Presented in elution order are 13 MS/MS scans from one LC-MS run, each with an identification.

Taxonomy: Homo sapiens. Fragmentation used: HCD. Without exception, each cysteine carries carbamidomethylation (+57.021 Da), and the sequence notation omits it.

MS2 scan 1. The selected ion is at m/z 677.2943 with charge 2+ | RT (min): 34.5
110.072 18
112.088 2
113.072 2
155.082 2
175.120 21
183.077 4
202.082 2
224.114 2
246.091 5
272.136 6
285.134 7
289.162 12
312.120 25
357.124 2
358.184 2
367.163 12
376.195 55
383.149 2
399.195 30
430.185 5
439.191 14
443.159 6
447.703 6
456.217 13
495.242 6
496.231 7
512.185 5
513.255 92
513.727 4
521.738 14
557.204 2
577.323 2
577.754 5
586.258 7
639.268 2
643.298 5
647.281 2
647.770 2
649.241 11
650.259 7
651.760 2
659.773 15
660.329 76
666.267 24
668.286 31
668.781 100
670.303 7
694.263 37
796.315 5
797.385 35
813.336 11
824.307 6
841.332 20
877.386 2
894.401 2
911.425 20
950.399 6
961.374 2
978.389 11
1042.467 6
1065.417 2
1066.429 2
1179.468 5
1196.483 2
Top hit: [Gln->pyro-Glu]-QAEMNHFHSNR
Reliability: 99%
Peaks accounted for: y1 at 175.120 | y2 at 289.162 | y3 at 376.195 | y4 at 513.255 | y5 at 660.329 | y6 at 797.385 | y6 2+ at 399.195 | y7 at 911.425 | y7 2+ at 456.217 | y8 at 1042.467 | y8 2+ at 521.738 | y9 2+ at 586.258 | b2 at 183.077 | b3 at 312.120 | b4 at 443.159 | b5 at 557.204 | b6 at 694.263 | b7 at 841.332 | b8 at 978.389 | b9 at 1065.417 | b10 at 1179.468 | y2-NH3 at 272.136 | y3-H2O at 358.184 | y4-H2O at 495.242 | y4-NH3 at 496.231 | y5-NH3 at 643.298 | y7-NH3 at 894.401 | y7-NH3 2+ at 447.703 | b7-NH3 at 824.307 | a2 at 155.082 | a6 at 666.267 | a7 at 813.336 | a8 at 950.399 | precursor-H2O 2+ at 668.286 | precursor-NH3 2+ at 668.781 | internal SN at 202.082 | internal MN at 246.091 | internal HF at 285.134 | internal MNH at 383.149 | imm H at 110.072 | imm R-NH3 at 112.088 | b9 13C at 1066.429

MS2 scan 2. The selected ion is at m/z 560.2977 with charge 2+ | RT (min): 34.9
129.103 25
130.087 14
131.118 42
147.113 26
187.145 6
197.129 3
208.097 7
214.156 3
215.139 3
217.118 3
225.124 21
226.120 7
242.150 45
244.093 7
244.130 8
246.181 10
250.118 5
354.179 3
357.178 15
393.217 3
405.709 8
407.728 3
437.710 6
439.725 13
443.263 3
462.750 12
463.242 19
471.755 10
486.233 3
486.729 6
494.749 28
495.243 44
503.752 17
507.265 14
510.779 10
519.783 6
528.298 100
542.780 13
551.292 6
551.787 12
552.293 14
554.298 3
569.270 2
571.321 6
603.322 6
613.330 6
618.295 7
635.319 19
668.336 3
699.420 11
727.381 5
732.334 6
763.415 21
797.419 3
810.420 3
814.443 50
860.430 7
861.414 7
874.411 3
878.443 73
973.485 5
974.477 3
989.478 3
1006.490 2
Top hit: LQDKQNM[Oxidation]VK
Reliability: 99%
Peaks accounted for: y1 at 147.113 | y2 at 246.181 | y3 at 393.217 | y4 at 507.265 | y5 at 635.319 | y6 at 763.415 | y7 at 878.443 | y7 2+ at 439.725 | y8 at 1006.490 | y8 2+ at 503.752 | b2 at 242.150 | b3 at 357.178 | b5 at 613.330 | b6 at 727.381 | b7 at 874.411 | b7 2+ at 437.710 | b8 at 973.485 | y1-H2O at 129.103 | y1-NH3 at 130.087 | y4-CH4SO at 443.263 | y5-CH4SO at 571.321 | y5-NH3 at 618.295 | y6-CH4SO at 699.420 | y7-CH4SO at 814.443 | y7-H2O at 860.430 | y7-NH3 at 861.414 | y7-CH4SO 2+ at 407.728 | y8-NH3 at 989.478 | y8-CH4SO 2+ at 471.755 | y8-H2O 2+ at 494.749 | y8-NH3 2+ at 495.243 | b2-NH3 at 225.124 | a2 at 214.156 | precursor-CH4SO 2+ at 528.298 | precursor-H2O 2+ at 551.292 | precursor-NH3 2+ at 551.787 | internal QD at 244.093 | internal DK at 244.130 | internal DKQN at 486.233 | precursor-NH3 2+ 13C at 552.293

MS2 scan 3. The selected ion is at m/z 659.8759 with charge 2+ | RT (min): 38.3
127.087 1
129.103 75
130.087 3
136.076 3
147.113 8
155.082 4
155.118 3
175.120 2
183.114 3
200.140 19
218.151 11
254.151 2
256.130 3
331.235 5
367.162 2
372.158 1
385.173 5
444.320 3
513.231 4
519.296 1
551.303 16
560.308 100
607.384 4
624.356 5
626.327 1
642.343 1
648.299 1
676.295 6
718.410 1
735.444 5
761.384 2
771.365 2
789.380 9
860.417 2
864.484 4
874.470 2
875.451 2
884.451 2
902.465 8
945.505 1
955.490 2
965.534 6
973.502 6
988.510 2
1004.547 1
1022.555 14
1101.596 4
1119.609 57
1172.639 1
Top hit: AKPGTEQYLLAK
Reliability: 99%
Peaks accounted for: y1 at 147.113 | y2 at 218.151 | y3 at 331.235 | y4 at 444.320 | y5 at 607.384 | y6 at 735.444 | y7 at 864.484 | y8 at 965.534 | y9 at 1022.555 | y10 at 1119.609 | y10 2+ at 560.308 | y11 2+ at 624.356 | b2 at 200.140 | b9 at 988.510 | b10 at 1101.596 | b10 2+ at 551.303 | b11 at 1172.639 | y1-H2O at 129.103 | y1-NH3 at 130.087 | y6-NH3 at 718.410 | y9-H2O at 1004.547 | b2-NH3 at 183.114 | internal PG-CO at 127.087 | internal PG at 155.082 | internal PGT at 256.130 | internal PGTE at 385.173 | internal PGTEQ at 513.231 | internal PGTEQY at 676.295 | imm Y at 136.076

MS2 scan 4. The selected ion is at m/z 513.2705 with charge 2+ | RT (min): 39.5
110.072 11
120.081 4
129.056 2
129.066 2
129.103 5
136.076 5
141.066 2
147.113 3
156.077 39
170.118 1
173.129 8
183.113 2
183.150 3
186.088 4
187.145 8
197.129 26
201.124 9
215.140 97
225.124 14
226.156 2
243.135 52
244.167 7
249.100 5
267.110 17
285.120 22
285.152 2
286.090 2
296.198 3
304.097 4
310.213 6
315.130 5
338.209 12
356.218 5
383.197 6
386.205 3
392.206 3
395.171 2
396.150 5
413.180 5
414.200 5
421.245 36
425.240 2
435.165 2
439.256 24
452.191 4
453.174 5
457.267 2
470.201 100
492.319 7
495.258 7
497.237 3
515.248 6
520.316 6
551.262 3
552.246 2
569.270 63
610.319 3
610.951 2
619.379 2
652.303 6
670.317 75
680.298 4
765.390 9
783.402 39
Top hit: ELLTVGQEH
Reliability: 99%
Peaks accounted for: y1 at 156.077 | y2 at 285.120 | y3 at 413.180 | y4 at 470.201 | y5 at 569.270 | y6 at 670.317 | y7 at 783.402 | y7 2+ at 392.206 | b2 at 243.135 | b3 at 356.218 | b4 at 457.267 | y2-H2O at 267.110 | y3-H2O at 395.171 | y3-NH3 at 396.150 | y4-H2O at 452.191 | y4-NH3 at 453.174 | y5-H2O at 551.262 | y5-NH3 at 552.246 | y6-H2O at 652.303 | y7-H2O at 765.390 | y7-H2O 2+ at 383.197 | b2-H2O at 225.124 | b3-H2O at 338.209 | b4-H2O at 439.256 | a2 at 215.140 | internal TV-CO at 173.129 | internal TV-H2O at 183.113 | internal GQ at 186.088 | internal TV at 201.124 | internal GQE at 315.130 | internal TVGQ at 386.205 | internal VGQE at 414.200 | imm H at 110.072

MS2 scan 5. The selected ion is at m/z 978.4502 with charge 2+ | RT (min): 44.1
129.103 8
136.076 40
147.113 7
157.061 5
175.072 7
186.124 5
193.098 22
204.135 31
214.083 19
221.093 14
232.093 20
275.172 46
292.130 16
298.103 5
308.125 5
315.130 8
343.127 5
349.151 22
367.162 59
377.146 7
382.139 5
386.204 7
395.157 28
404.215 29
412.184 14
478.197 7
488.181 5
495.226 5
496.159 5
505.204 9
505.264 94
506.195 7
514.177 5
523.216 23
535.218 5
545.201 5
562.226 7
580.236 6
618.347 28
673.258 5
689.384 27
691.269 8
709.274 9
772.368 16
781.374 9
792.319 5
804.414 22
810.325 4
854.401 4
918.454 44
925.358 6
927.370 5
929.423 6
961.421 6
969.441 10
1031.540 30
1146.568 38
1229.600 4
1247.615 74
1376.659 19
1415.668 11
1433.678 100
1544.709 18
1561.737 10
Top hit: SSGYQGETDLNDAITEAGK
Reliability: 99%
Peaks accounted for: y1 at 147.113 | y2 at 204.135 | y3 at 275.172 | y4 at 404.215 | y5 at 505.264 | y6 at 618.347 | y7 at 689.384 | y8 at 804.414 | y9 at 918.454 | y10 at 1031.540 | y11 at 1146.568 | y12 at 1247.615 | y13 at 1376.659 | y14 at 1433.678 | y15 at 1561.737 | y15 2+ at 781.374 | b2 at 175.072 | b3 at 232.093 | b4 at 395.157 | b5 at 523.216 | b6 at 580.236 | b7 at 709.274 | b8 at 810.325 | b9 at 925.358 | y1-H2O at 129.103 | y2-H2O at 186.124 | y4-H2O at 386.204 | y12-H2O at 1229.600 | y14-H2O at 1415.668 | y15-NH3 at 1544.709 | y15-H2O 2+ at 772.368 | b2-H2O at 157.061 | b3-H2O at 214.083 | b4-H2O at 377.146 | b5-H2O at 505.204 | b5-NH3 at 506.195 | b6-H2O at 562.226 | b7-H2O at 691.269 | b8-H2O at 792.319 | a4 at 367.162 | precursor-H2O 2+ at 969.441 | internal GY-CO at 193.098 | internal GY at 221.093 | internal YQ at 292.130 | internal SGY at 308.125 | internal QGE at 315.130 | internal GYQ at 349.151 | internal YQGE at 478.197 | imm Y at 136.076

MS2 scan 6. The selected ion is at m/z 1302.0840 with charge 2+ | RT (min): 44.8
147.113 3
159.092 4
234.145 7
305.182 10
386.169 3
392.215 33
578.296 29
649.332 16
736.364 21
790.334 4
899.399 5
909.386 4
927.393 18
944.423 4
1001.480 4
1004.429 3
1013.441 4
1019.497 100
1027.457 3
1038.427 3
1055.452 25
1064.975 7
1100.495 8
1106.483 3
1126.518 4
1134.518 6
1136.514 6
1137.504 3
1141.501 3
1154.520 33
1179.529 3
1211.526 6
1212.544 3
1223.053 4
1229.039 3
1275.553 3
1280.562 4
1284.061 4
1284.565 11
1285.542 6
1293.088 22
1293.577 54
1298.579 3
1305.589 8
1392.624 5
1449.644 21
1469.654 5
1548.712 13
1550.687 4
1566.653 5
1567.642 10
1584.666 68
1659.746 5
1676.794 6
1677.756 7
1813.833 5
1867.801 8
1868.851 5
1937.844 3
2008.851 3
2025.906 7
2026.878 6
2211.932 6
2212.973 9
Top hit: ASSSAASNNHQVGSGNDPWSAWSASK
Reliability: 99%
Peaks accounted for: y1 at 147.113 | y2 at 234.145 | y3 at 305.182 | y4 at 392.215 | y5 at 578.296 | y6 at 649.332 | y7 at 736.364 | y9 at 1019.497 | y10 at 1134.518 | y12 at 1305.589 | y13 at 1392.624 | y14 at 1449.644 | y15 at 1548.712 | y17 at 1813.833 | y20 2+ at 1064.975 | y21 2+ at 1100.495 | y23 2+ at 1179.529 | y24 2+ at 1223.053 | b9 at 790.334 | b10 at 927.393 | b11 at 1055.452 | b12 at 1154.520 | b14 at 1298.579 | b16 at 1469.654 | b17 at 1584.666 | b19 at 1867.801 | b21 2+ at 1013.441 | b22 at 2211.932 | b22 2+ at 1106.483 | b25 2+ at 1229.039 | y9-H2O at 1001.480 | y16-NH3 at 1659.746 | b5-H2O at 386.169 | b10-H2O at 909.386 | b11-NH3 at 1038.427 | b12-H2O at 1136.514 | b12-NH3 at 1137.504 | b14-H2O at 1280.562 | b17-H2O at 1566.653 | b17-NH3 at 1567.642 | b21-NH3 at 2008.851 | b21-H2O 2+ at 1004.429 | a10 at 899.399 | a11 at 1027.457 | a12 at 1126.518 | precursor-H2O 2+ at 1293.088 | precursor-NH3 2+ at 1293.577 | imm W at 159.092

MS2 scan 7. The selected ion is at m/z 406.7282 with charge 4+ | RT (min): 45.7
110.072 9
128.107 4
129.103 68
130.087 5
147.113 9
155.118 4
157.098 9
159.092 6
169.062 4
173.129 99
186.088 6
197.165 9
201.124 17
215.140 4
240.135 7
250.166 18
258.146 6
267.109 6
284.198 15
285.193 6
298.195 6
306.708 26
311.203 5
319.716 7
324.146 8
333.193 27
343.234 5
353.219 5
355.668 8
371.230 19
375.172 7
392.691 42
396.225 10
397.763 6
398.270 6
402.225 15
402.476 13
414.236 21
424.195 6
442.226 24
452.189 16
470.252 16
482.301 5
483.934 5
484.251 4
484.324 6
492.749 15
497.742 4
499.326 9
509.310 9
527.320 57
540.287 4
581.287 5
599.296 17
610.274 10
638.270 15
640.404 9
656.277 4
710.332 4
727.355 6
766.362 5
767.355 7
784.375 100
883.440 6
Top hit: GVKELLTVGQEHWK
Reliability: 99%
Peaks accounted for: y1 at 147.113 | y2 at 333.193 | y3 at 470.252 | y4 at 599.296 | y5 at 727.355 | y6 at 784.375 | y6 2+ at 392.691 | y7 at 883.440 | y7 2+ at 442.226 | y8 2+ at 492.749 | b2 at 157.098 | b3 at 285.193 | b4 at 414.236 | b5 at 527.320 | b6 at 640.404 | b7 2+ at 371.230 | y1-NH3 at 130.087 | y4-H2O at 581.287 | y5-NH3 at 710.332 | y5-NH3 2+ at 355.668 | y6-H2O at 766.362 | y6-NH3 at 767.355 | y9-H2O 2+ at 540.287 | b4-H2O at 396.225 | b5-H2O at 509.310 | a2 at 129.103 | a5 at 499.326 | precursor-H2O 4+ at 402.225 | precursor-NH3 4+ at 402.476 | internal TV-CO at 173.129 | internal GQ at 186.088 | internal TV at 201.124 | internal LT at 215.140 | internal KE-H2O at 240.135 | internal KE at 258.146 | internal EH at 267.109 | internal HW at 324.146 | internal GQEH at 452.189 | imm H at 110.072 | imm W at 159.092

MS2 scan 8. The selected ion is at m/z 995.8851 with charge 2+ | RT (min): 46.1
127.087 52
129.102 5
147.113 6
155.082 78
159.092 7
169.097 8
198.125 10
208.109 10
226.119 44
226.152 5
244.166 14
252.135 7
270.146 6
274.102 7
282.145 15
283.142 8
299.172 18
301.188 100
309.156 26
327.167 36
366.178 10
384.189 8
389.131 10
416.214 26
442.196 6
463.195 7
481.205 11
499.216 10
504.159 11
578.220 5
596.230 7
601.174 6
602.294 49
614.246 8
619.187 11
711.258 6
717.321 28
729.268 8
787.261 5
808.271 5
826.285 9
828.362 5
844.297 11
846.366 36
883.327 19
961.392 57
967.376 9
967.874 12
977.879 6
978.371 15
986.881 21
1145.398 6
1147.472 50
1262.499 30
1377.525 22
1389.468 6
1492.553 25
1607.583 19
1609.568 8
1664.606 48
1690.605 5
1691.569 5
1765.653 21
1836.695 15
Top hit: GPATGDDDDWDEDWDGPK
Reliability: 99%
Peaks accounted for: y1 at 147.113 | y2 at 244.166 | y3 at 301.188 | y4 at 416.214 | y5 at 602.294 | y6 at 717.321 | y7 at 846.366 | y8 at 961.392 | y9 at 1147.472 | y10 at 1262.499 | y11 at 1377.525 | y12 at 1492.553 | y13 at 1607.583 | y14 at 1664.606 | y15 at 1765.653 | y15 2+ at 883.327 | y16 at 1836.695 | y17 2+ at 967.376 | b2 at 155.082 | b3 at 226.119 | b4 at 327.167 | b5 at 384.189 | b6 at 499.216 | b7 at 614.246 | b8 at 729.268 | b9 at 844.297 | b11 at 1145.398 | b13 at 1389.468 | y1-H2O at 129.102 | y7-H2O at 828.362 | b3-H2O at 208.109 | b4-H2O at 309.156 | b5-H2O at 366.178 | b6-H2O at 481.205 | b7-H2O at 596.230 | b8-H2O at 711.258 | b9-H2O at 826.285 | a2 at 127.087 | a3 at 198.125 | a4 at 299.172 | precursor-H2O 2+ at 986.881 | internal PA at 169.097 | internal PAT-H2O at 252.135 | internal PAT at 270.146 | internal TGD at 274.102 | internal TGDD at 389.131 | internal PATGD at 442.196 | imm W at 159.092 | y17 2+ 13C at 967.874

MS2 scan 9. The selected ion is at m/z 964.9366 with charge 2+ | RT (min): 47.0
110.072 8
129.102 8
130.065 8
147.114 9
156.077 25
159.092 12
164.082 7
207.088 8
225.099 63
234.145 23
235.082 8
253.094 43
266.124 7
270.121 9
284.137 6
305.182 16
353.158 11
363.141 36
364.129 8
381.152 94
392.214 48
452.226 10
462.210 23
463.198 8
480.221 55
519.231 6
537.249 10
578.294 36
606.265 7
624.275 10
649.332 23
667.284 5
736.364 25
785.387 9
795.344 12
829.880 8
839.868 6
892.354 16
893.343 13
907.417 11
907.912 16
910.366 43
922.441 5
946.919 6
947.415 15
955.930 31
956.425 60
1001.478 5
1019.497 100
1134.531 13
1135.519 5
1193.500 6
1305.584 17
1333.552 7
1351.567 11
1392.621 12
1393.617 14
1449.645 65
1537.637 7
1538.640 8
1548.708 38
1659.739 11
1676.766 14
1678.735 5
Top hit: N[Deamidated]HQVGSGNDPWSAWSASK
Reliability: 99%
Peaks accounted for: y1 at 147.114 | y2 at 234.145 | y3 at 305.182 | y4 at 392.214 | y5 at 578.294 | y6 at 649.332 | y7 at 736.364 | y8 at 922.441 | y9 at 1019.497 | y10 at 1134.531 | y12 at 1305.584 | y13 at 1392.621 | y14 at 1449.645 | y15 at 1548.708 | y16 at 1676.766 | y17 2+ at 907.417 | b2 at 253.094 | b3 at 381.152 | b4 at 480.221 | b6 at 624.275 | b8 at 795.344 | b9 at 910.366 | b11 at 1193.500 | b13 at 1351.567 | b14 at 1537.637 | y1-H2O at 129.102 | y9-H2O at 1001.478 | y16-NH3 at 1659.739 | y16-H2O 2+ at 829.880 | b2-H2O at 235.082 | b3-H2O at 363.141 | b3-NH3 at 364.129 | b4-H2O at 462.210 | b4-NH3 at 463.198 | b5-H2O at 519.231 | b6-H2O at 606.265 | b9-H2O at 892.354 | b9-NH3 at 893.343 | b13-H2O at 1333.552 | b13-H2O 2+ at 667.284 | a2 at 225.099 | a3 at 353.158 | a4 at 452.226 | precursor-H2O 2+ at 955.930 | precursor-NH3 2+ at 956.425 | internal HQ at 266.124 | internal PW at 284.137 | imm H at 110.072 | imm W at 159.092 | y17 2+ 13C at 907.912 | y13 13C at 1393.617 | b14 13C at 1538.640

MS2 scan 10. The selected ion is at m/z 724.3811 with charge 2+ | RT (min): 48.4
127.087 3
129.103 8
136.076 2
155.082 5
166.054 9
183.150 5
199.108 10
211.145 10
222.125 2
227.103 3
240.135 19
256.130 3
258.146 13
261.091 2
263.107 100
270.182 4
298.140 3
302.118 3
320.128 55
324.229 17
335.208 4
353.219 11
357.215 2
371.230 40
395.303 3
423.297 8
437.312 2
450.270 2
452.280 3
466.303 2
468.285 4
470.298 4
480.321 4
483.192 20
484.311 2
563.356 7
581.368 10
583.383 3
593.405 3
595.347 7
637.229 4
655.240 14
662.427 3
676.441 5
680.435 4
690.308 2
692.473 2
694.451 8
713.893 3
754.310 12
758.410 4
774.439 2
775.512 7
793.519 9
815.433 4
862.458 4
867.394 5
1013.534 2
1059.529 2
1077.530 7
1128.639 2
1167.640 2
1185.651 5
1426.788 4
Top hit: EKIPIIVGDYGPM[Oxidation]
Reliability: 99%
Peaks accounted for: y1 at 166.054 | y2 at 263.107 | y3 at 320.128 | y4 at 483.192 | y6 at 655.240 | y7 at 754.310 | y8 at 867.394 | y10 at 1077.530 | b2 at 258.146 | b3 at 371.230 | b4 at 468.285 | b5 at 581.368 | b6 at 694.451 | b7 at 793.519 | b10 at 1128.639 | b11 at 1185.651 | y2-CH4SO at 199.108 | y3-CH4SO at 256.130 | y3-H2O at 302.118 | y6-H2O at 637.229 | y7-CH4SO at 690.308 | y10-CH4SO at 1013.534 | y10-H2O at 1059.529 | b2-H2O at 240.135 | b3-H2O at 353.219 | b4-H2O at 450.270 | b5-H2O at 563.356 | b6-H2O at 676.441 | b7-H2O at 775.512 | b11-H2O at 1167.640 | internal GP-CO at 127.087 | internal GP at 155.082 | internal IP-CO at 183.150 | internal IP at 211.145 | internal IVG at 270.182 | internal IPI at 324.229 | internal PIIV at 423.297 | internal IPII at 437.312 | internal PIIVG at 480.321 | internal PIIVGD at 595.347 | imm Y at 136.076

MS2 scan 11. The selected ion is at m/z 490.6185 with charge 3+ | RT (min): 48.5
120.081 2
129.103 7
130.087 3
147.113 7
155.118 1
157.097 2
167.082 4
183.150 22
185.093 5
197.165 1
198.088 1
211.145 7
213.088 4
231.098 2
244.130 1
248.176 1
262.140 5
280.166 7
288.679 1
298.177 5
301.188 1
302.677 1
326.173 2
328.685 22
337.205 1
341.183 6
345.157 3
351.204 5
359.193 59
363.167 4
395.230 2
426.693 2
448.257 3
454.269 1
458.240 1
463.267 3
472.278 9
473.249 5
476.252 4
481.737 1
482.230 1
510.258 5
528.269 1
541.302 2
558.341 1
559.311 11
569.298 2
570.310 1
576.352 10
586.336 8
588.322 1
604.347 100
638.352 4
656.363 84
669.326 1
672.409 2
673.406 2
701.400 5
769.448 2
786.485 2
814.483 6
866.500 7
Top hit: KFGSAIPIPSLPDK
Reliability: 99%
Peaks accounted for: y1 at 147.113 | y2 at 262.140 | y3 at 359.193 | y4 at 472.278 | y5 at 559.311 | y6 at 656.363 | y6 2+ at 328.685 | y7 at 769.448 | y8 at 866.500 | b6 at 604.347 | b6 2+ at 302.677 | b7 at 701.400 | b7 2+ at 351.204 | b8 at 814.483 | y1-H2O at 129.103 | y1-NH3 at 130.087 | y2-H2O at 244.130 | y3-H2O at 341.183 | y4-H2O at 454.269 | y5-H2O at 541.302 | y6-H2O at 638.352 | b5-H2O at 473.249 | b6-H2O at 586.336 | a2 at 248.176 | a6 at 576.352 | a7 at 673.406 | a8 at 786.485 | internal PS-CO at 157.097 | internal PS-H2O at 167.082 | internal IP-CO at 183.150 | internal PS at 185.093 | internal IP at 211.145 | internal PD at 213.088 | internal IPS-H2O at 280.166 | internal IPS at 298.177 | internal LPD at 326.173 | internal FGSA at 363.167 | internal PIPS at 395.230 | internal PSLPD at 510.258 | imm F at 120.081

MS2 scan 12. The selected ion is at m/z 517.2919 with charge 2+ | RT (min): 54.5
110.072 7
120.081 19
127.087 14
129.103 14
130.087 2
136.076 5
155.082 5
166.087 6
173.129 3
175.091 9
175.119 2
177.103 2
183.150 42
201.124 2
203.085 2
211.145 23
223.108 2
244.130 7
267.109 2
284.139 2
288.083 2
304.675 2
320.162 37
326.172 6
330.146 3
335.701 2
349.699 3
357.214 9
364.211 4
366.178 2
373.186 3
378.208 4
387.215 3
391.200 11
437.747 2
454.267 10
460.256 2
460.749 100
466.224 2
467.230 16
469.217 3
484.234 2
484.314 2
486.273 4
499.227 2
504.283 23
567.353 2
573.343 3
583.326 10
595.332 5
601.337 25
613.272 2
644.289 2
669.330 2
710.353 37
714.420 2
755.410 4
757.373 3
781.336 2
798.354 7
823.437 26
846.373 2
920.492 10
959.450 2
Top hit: IPLN[Deamidated]KFPGF
Reliability: 99%
Peaks accounted for: y1 at 166.087 | y2 at 223.108 | y3 at 320.162 | y4 at 467.230 | y5 at 595.332 | y6 at 710.353 | y7 at 823.437 | y8 at 920.492 | y8 2+ at 460.749 | b2 at 211.145 | b5 at 567.353 | b6 at 714.420 | a2 at 183.150 | internal PG-CO at 127.087 | internal PG at 155.082 | internal N[Deamidated]K at 244.130 | internal PLN[Deamidated] at 326.172 | internal LN[Deamidated]K at 357.214 | internal N[Deamidated]KF at 391.200 | internal PLN[Deamidated]K at 454.267 | internal LN[Deamidated]KF at 504.283 | internal PLN[Deamidated]KF at 601.337 | imm F at 120.081

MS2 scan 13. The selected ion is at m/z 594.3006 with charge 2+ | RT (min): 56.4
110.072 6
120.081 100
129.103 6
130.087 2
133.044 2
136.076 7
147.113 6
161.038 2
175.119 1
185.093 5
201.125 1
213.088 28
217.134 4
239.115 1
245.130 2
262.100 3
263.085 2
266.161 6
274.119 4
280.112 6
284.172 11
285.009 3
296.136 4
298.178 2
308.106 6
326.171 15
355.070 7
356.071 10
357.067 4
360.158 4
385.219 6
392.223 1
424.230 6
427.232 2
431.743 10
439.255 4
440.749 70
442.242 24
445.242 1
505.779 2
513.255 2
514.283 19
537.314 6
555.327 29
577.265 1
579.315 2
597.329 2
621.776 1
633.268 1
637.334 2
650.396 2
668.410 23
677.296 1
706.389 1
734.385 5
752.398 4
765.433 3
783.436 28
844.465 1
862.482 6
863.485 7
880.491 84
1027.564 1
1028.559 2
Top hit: CFPDIIGTHK
Reliability: 99%
Peaks accounted for: y1 at 147.113 | y2 at 284.172 | y3 at 385.219 | y4 at 442.242 | y5 at 555.327 | y6 at 668.410 | y7 at 783.436 | y7 2+ at 392.223 | y8 at 880.491 | y8 2+ at 440.749 | y9 at 1027.564 | y9 2+ at 514.283 | b2 at 308.106 | b5 at 633.268 | y1-H2O at 129.103 | y1-NH3 at 130.087 | y2-H2O at 266.161 | y4-H2O at 424.230 | y5-H2O at 537.314 | y6-H2O at 650.396 | y7-H2O at 765.433 | y8-H2O at 862.482 | y8-H2O 2+ at 431.743 | a1 at 133.044 | a2 at 280.112 | internal PD-CO at 185.093 | internal PD at 213.088 | internal FP-CO at 217.134 | internal TH at 239.115 | internal FP at 245.130 | internal GTH at 296.136 | internal PDI at 326.171 | internal FPD at 360.158 | internal PDII at 439.255 | internal PDIIGT at 597.329 | imm H at 110.072 | imm F at 120.081 | y8-H2O 13C at 863.485 | y9 13C at 1028.559